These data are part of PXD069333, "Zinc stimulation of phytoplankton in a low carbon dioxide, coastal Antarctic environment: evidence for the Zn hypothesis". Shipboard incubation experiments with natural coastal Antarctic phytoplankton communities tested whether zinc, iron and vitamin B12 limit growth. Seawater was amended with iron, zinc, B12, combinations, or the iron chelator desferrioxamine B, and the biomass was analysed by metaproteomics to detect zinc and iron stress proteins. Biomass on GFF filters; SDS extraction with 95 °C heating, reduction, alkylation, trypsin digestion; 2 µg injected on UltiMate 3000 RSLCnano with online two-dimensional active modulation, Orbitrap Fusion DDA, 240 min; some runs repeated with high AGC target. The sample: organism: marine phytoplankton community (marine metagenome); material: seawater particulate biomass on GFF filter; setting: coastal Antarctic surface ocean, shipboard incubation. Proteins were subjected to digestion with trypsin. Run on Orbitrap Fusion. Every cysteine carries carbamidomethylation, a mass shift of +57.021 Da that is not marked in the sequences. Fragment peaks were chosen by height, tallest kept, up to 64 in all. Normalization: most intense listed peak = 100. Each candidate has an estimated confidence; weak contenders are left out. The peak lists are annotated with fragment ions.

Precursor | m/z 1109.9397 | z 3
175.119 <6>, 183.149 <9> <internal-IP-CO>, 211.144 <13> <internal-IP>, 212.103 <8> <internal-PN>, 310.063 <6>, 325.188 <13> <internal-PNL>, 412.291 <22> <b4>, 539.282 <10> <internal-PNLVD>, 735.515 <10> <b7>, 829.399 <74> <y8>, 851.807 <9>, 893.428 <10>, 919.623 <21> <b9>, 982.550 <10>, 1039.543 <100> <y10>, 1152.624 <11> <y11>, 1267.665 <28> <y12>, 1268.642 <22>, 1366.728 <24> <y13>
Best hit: KLGIPIIAILDTNCDPNLVDIPIPANDDAVK
Est. probability: 90%
Mods: only the fixed ones; Chemical formula: C148H247N37O47S; Mass error: +5.3 ppm; Intensity explained: 84%; Order taken from the database: K1-I4, P5-I7, A8-I9, L10-L18, P22-I23, P24-K31